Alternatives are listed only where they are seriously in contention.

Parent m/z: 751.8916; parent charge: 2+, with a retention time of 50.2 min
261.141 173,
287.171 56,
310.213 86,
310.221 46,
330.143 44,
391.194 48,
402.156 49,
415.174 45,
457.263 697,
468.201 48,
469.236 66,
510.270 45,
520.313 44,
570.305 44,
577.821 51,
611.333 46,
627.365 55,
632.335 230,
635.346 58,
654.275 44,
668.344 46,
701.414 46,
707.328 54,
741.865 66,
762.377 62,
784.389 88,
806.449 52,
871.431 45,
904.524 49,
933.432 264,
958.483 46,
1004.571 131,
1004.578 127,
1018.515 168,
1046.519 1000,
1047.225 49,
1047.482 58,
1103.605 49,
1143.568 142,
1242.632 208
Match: YVQLQEDGLPVLE (0.99)
Elemental formula: C68H107N15O23
Calculated monoisotopic mass: 1501.7664 Da
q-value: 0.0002
Measured neutral mass: 1501.769 Da
Peptide ends: one end was not made by the enzyme
Order not fixed by the main ion series: Y1-Q3, L4-Q5, E6-D7, L12-E13
Peak identities: y2 (261.141); y4 (457.263); y6 (627.365); y8 (871.431); b3 (391.194); b5 (632.335); b8 (933.432); b9 (1046.519); b10 (1143.568); b11 (1242.632); a9 (1018.515); int LPV (310.213)

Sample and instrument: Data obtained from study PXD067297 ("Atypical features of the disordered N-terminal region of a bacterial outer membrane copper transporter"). Derived from Caulobacter vibrioides NA1000. Sample conditions: strain: NA1000; medium: PYE. Proteins were subjected to digestion with trypsin. The peptides were measured on timsTOF Pro.